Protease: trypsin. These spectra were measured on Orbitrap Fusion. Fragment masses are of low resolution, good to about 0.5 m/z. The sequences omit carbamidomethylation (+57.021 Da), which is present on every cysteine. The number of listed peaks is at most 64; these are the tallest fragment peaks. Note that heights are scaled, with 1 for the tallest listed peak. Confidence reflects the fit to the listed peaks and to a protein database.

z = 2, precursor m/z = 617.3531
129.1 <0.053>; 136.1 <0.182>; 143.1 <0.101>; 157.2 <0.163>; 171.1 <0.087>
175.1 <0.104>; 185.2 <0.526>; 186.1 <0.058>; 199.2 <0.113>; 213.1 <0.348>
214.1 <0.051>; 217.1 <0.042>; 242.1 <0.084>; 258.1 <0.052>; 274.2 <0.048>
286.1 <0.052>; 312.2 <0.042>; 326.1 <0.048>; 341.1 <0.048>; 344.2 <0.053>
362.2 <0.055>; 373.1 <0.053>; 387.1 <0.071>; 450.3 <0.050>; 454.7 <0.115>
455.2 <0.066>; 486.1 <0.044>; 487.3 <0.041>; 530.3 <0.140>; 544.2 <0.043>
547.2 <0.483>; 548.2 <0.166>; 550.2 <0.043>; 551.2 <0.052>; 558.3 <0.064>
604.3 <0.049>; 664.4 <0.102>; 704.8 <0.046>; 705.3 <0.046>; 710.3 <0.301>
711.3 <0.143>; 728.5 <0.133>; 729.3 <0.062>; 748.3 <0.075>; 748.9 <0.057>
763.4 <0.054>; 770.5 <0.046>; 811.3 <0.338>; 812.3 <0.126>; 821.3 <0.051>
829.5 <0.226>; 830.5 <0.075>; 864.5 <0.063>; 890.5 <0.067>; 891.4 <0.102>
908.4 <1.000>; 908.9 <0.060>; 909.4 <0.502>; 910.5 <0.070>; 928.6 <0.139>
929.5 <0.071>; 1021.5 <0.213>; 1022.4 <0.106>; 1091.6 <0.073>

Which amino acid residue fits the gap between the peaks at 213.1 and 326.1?
The gap equals 113.0 and corresponds to leucine or isoleucine (L/I), which has a residue mass of 113.1.

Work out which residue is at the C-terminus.
R, arginine.

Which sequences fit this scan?
VILPTYPFQR
Probability: 99%

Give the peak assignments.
{"175.1": "y1", "450.3": "y3", "547.2": "y4", "710.3": "y5", "811.3": "y6", "908.4": "y7", "454.7": "y7++", "1021.5": "y8", "213.1": "b2", "326.1": "b3", "157.2": "y1-H2O", "286.1": "y2-NH3", "530.3": "y4-NH3", "890.5": "y7-H2O", "891.4": "y7-NH3", "185.2": "a2", "136.1": "imm Y", "548.2": "y4 isotope", "711.3": "y5 isotope", "812.3": "y6 isotope", "1022.4": "y8 isotope"}

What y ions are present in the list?
y1, y3, y4, y5, y6, y7 and y8.

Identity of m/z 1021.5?
The peak at m/z 1021.5 is assigned to y8, which represents the last 8 residues (LPTYPFQR), charge 1+.

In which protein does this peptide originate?
Beta-ketoacyl synthase (Tery_3821, Q10Y09), residues 889 to 898.